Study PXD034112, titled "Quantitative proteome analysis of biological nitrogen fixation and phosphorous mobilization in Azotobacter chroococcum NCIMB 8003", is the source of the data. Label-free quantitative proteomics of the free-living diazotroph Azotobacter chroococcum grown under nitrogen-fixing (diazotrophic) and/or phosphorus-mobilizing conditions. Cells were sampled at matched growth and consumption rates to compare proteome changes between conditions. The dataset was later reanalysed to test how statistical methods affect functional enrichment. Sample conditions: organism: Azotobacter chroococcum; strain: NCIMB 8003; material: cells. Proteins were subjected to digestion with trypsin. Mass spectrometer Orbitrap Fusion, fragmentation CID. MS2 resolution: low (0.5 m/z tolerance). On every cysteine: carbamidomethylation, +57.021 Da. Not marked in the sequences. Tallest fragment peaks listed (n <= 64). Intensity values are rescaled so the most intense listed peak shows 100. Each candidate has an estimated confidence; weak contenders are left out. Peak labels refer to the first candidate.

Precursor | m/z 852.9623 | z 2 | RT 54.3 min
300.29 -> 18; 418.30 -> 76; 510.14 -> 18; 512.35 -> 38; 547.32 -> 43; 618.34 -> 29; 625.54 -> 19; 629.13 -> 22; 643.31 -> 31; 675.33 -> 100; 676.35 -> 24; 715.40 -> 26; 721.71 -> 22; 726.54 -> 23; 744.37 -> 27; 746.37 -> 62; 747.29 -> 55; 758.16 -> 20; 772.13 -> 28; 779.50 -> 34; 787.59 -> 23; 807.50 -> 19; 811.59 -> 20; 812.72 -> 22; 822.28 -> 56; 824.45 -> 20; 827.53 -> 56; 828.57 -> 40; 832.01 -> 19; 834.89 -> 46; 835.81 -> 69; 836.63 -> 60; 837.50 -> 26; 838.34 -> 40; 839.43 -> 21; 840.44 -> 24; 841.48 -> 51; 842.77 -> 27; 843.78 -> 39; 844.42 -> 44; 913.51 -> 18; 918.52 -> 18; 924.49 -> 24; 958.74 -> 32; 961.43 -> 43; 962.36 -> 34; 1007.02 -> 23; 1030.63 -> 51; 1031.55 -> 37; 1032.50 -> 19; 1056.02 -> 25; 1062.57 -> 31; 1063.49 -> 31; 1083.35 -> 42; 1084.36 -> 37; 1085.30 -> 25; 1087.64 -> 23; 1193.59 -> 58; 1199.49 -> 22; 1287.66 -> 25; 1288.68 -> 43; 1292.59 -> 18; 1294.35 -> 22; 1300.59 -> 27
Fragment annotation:
ion	m/z
y4	418.30
y5	547.32
y6	618.34
y7	675.33
y8	746.37
y10	961.43
y11	1062.57
y12	1193.59
y13	1292.59
b3	300.29
b5	512.35
b6	643.31
b7	744.37
b10	1030.63
b11	1087.64
b13	1287.66
b6-H2O	625.54
b7-H2O	726.54
b8-H2O	827.53
prec-H2O^2+	843.78
y7 iso1	676.35
y10 iso1	962.36
b10 iso1	1031.55
ID: SVIIVMTTNAGAETAAR
Certainty: 99%
Formula: C71H125N21O25S
Explained intensity: 42%
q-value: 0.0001
Measured neutral mass: 1703.910 Da